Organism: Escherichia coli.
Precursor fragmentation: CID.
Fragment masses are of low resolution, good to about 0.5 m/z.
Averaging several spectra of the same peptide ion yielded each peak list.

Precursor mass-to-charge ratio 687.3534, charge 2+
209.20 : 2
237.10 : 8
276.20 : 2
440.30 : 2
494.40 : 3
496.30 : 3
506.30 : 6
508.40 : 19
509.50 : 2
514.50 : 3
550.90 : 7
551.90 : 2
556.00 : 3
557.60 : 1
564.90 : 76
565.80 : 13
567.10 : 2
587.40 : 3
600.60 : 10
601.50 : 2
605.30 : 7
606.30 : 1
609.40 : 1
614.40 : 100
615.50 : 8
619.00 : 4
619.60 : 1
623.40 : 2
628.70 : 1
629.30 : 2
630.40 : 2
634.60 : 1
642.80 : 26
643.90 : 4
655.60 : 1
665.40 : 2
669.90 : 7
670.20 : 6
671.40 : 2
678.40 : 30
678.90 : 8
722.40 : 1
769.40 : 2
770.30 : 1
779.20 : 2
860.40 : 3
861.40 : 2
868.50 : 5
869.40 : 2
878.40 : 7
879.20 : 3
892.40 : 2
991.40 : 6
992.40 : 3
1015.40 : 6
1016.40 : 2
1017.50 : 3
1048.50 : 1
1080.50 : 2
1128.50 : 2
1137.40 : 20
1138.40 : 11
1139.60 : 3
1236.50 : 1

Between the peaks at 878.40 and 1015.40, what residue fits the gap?
The match is histidine (H): gap 137.00, residue mass 137.06.

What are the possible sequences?
#1 HVGPDVC(cam)LHLVGA [99%]

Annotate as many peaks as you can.
496.30 [y5] | 769.40 [y7] | 868.50 [y8] | 1080.50 [y10] | 1137.40 [y11] | 619.00 [y12++] | 237.10 [b2] | 506.30 [b5] | 605.30 [b6] | 878.40 [b8] | 1015.40 [b9] | 508.40 [b9++] | 1128.50 [b10] | 564.90 [b10++] | 614.40 [b11++] | 642.80 [b12++] | 587.40 [b6-H2O] | 860.40 [b8-H2O] | 209.20 [a2] | 678.40 [precursor-H2O++] | 606.30 [b6 M+1] | 770.30 [y7 M+1] | 861.40 [b8-H2O M+1] | 869.40 [y8 M+1] | 1016.40 [b9 M+1] | 1138.40 [y11 M+1]

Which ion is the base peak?
The identity of the m/z 614.40 peak is b11++: the first 11 residues (HVGPDVCLHLV), charge 2+.

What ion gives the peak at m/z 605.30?
Ion b6 is the peak at m/z 605.30: the first 6 residues (HVGPDV), charge 1+.

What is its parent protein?
Riboflavin biosynthesis protein RibD (ribD, P25539), residues 355 to 367.